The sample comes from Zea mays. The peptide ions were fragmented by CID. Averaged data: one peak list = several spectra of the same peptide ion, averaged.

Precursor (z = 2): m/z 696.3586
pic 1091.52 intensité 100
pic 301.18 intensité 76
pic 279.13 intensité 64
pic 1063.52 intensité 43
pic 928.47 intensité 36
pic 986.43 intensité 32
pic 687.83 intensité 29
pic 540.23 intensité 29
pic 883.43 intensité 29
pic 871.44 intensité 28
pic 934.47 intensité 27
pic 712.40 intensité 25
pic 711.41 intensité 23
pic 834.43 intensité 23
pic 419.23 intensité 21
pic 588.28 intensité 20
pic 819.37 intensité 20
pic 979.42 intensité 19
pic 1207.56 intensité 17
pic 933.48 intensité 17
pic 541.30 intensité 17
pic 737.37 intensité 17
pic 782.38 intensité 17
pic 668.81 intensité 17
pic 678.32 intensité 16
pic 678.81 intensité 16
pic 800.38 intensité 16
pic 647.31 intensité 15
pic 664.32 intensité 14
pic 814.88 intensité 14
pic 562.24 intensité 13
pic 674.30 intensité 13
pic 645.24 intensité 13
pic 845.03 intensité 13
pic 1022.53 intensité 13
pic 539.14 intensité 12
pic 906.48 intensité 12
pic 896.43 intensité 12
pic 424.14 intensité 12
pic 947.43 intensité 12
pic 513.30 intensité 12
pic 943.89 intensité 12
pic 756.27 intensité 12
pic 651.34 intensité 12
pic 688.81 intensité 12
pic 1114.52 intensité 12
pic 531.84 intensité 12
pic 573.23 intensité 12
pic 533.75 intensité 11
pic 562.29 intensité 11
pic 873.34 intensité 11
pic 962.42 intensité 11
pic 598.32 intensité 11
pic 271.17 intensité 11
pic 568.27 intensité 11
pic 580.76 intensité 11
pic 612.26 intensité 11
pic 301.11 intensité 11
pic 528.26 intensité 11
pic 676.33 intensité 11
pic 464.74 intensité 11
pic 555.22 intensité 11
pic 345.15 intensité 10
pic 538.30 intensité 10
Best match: RGDIVGIC[Carbamidomethyl]GYPGK (very strong, 99%)
Explained intensity: 34%; Cleavages seen: 7 of 12
Fragment matches: 301.18 = y3 | 1063.52 = y10 | 541.30 = b5 | 598.32 = b6 | 711.41 = b7 | 871.44 = b8 | 928.47 = b9 | 464.74 = b9 2+ | 1091.52 = b10 | 933.48 = y9-NH3 | 580.76 = y11-H2O 2+ | 513.30 = a5 | 687.83 = precursor-NH3 2+